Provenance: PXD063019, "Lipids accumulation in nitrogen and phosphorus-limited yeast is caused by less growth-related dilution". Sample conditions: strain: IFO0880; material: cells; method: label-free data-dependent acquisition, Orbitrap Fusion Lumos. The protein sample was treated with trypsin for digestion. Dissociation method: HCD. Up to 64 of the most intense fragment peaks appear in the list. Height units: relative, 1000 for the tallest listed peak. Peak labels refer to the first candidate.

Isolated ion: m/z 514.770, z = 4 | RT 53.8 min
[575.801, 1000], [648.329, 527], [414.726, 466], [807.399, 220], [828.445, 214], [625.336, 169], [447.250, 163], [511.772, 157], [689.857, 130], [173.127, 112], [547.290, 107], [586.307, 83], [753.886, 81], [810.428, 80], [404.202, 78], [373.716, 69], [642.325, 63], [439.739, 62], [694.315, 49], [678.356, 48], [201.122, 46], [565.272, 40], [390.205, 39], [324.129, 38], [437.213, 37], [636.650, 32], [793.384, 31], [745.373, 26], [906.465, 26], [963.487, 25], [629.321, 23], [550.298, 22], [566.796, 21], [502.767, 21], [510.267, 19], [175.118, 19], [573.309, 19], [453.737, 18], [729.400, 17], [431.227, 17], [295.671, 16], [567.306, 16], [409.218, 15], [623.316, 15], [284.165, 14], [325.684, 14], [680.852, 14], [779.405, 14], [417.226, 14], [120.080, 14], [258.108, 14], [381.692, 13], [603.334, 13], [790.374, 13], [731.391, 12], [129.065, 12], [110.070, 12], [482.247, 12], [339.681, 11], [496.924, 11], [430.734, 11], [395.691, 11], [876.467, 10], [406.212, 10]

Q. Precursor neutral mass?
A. Applying (m/z − 1.00728) × 4 yields 2055.051 Da.

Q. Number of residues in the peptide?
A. Peptide length = 19 residues.

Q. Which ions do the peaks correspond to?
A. 175.118 = y1; 295.671 = y5++; 373.716 = y7++; 447.250 = y8++; 511.772 = y9++; 547.290 = y10++; 575.801 = y11++; 625.336 = y12++; 417.226 = y12+++; 689.857 = y13++; 753.886 = y14++; 810.428 = y15++; 586.307 = y16+++; 629.321 = y17+++; 648.329 = y18+++; 437.213 = b4; 550.298 = b5; 678.356 = b6; 339.681 = b6++; 807.399 = b7; 404.202 = b7++; 906.465 = b8; 453.737 = b8++; 963.487 = b9; 482.247 = b9++; 573.309 = y5-NH3; 729.400 = y7-NH3; 876.467 = y8-NH3; 502.767 = y9-H2O++; 566.796 = y11-H2O++; 680.852 = y13-H2O++; 745.373 = y14-NH3++; 790.374 = b7-NH3; 395.691 = b7-NH3++; 409.218 = a4; 779.405 = a7; 510.267 = precursor-H2O++++; 129.065 = int(GA); 173.127 = int(VT-CO); 201.122 = int(VT); 258.108 = int(QE); 324.129 = int(GEH); 110.070 = H immonium; 120.080 = F immonium

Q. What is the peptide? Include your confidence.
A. IGEHLQEVGAEFGVTTGRR (confidence 99%)

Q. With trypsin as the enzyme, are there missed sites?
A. The missed-cleavage count is 1, with no cut after R18.

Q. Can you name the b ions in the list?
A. b4, b5, b6, b7, b8 and b9.

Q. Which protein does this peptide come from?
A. Adenylosuccinate synthetase (AAT19DRAFT_12170, A0A2T0AFH0, Rhodotorula toruloides), residues 293 to 311; it is shared, with other genes numbering 1.